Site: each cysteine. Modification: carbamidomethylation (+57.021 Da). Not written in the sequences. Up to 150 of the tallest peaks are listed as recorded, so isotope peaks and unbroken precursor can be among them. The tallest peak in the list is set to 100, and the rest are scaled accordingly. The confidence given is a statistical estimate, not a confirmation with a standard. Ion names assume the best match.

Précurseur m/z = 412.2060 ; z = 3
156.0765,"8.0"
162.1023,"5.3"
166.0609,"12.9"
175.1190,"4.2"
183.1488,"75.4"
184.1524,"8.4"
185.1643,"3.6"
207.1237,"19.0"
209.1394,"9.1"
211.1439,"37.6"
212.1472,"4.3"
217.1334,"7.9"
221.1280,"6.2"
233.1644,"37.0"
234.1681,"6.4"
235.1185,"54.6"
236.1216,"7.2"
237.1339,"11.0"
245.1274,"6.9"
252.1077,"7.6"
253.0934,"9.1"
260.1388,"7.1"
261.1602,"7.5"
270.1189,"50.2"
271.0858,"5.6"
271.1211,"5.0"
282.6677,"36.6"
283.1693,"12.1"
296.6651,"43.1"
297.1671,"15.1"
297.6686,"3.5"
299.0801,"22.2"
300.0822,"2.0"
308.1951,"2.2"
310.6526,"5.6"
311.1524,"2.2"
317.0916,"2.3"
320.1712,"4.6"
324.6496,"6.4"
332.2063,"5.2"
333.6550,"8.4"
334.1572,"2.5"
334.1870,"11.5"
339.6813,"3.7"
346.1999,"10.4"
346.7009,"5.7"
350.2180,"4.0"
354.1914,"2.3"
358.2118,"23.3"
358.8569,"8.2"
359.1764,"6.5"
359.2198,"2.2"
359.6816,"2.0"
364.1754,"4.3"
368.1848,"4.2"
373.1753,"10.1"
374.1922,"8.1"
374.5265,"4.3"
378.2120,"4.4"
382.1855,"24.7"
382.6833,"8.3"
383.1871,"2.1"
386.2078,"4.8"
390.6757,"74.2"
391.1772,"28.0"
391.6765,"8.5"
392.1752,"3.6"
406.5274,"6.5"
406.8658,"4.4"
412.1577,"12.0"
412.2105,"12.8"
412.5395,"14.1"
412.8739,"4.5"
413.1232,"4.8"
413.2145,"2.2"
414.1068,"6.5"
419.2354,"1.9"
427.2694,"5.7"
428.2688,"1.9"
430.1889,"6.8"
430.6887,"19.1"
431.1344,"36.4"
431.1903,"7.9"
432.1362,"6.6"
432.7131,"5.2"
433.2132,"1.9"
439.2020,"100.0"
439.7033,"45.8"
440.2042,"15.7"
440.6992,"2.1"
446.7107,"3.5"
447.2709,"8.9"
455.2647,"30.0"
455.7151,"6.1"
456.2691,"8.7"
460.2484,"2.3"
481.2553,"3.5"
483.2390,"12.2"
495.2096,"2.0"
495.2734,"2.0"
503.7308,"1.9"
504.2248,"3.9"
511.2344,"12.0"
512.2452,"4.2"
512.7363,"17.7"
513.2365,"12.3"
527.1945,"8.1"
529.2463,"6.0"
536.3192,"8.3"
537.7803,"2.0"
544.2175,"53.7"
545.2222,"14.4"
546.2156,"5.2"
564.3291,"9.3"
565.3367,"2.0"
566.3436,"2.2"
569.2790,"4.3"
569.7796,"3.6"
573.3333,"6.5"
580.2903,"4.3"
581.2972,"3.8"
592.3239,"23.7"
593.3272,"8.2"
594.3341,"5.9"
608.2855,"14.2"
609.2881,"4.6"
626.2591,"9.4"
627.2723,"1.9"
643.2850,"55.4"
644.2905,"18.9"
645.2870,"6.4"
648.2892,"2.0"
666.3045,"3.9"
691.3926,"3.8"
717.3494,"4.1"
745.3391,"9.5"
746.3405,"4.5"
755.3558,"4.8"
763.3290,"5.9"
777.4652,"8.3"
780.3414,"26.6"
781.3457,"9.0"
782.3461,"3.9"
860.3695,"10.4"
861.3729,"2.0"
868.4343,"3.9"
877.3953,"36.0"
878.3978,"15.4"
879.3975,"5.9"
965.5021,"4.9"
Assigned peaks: 183.1488: a2, 184.1524: a2 iso1, 207.1237: internal PH-CO, 209.1394: internal HV-CO, 211.1439: b2, 212.1472: b2 iso1, 217.1334: internal FP-CO, 233.1644: internal LF-CO, 234.1681: internal LF-CO iso1, 235.1185: internal PH, 236.1216: internal PH iso1, 237.1339: internal HV, 245.1274: internal FP, 253.0934: y2-H2O, 261.1602: internal LF, 296.6651: b5++, 297.1671: b5++ iso1, 297.6686: b5++ iso2, 334.1870: internal PHV, 346.1999: b6++, 346.7009: b6++ iso1, 350.2180: internal HVL, 358.2118: b3, 382.1855: internal FPH, 383.1871: internal FPH iso1, 390.6757: y6++, 391.1772: y6++ iso1, 391.6765: y6++ iso2, 392.1752: y6++ iso3, 406.5274: parent-NH3+++, 406.8658: parent-NH3+++ iso1, 413.1232: y3-H2O, 414.1068: y3-NH3, 427.2694: a4, 428.2688: a4 iso1, 430.6887: y7-NH3++, 431.1344: y3, 431.1903: y7-NH3++ iso1, 432.1362: y3 iso1, 439.2020: y7++, 439.7033: y7++ iso1, 440.2042: y7++ iso2, 447.2709: internal PHVL, 455.2647: b4, 456.2691: b4 iso1, 481.2553: internal FPHV, 495.2734: internal LFPH, 504.2248: y8-NH3++, 512.7363: y8++, 513.2365: y8++ iso1, 527.1945: y4-NH3, 544.2175: y4, 545.2222: y4 iso1, 564.3291: a5, 565.3367: a5 iso1, 569.2790: y9++, 569.7796: y9++ iso1, 592.3239: b5, 593.3272: b5 iso1, 594.3341: b5 iso2, 626.2591: y5-NH3, 643.2850: y5, 644.2905: y5 iso1, 691.3926: b6, 780.3414: y6, 781.3457: y6 iso1, 782.3461: y6 iso2, 860.3695: y7-NH3, 861.3729: y7-NH3 iso1, 877.3953: y7, 878.3978: y7 iso1, 879.3975: y7 iso2
Leading candidate: PLFPHVLCHN[Deamidated]
Confidence in the match: 0.99
Close rivals: n/a
Molecular formula: C57H83N15O14S
Theoretical neutral mass: 1233.5965 Da
Precursor mass error: -0.2 ppm
Share of listed intensity explained: 70%
Bond coverage: 7 of 9
From protein: Heterogeneous nuclear ribonucleoprotein U (HNRNPU, Q00839)
Protein positions: 443-452
Species: Homo sapiens
Precursor neutral mass: 1233.596 Da
Residues whose order the peaks leave open: C8-N10

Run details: Sample: Homo sapiens. Sample details: run type: fraction series; strain: Jurkat; material: cell lysate; extract: ubiquitinated peptides (COFRADIC enrichment); method: Q Exactive. The technique used to fragment the peptides was HCD.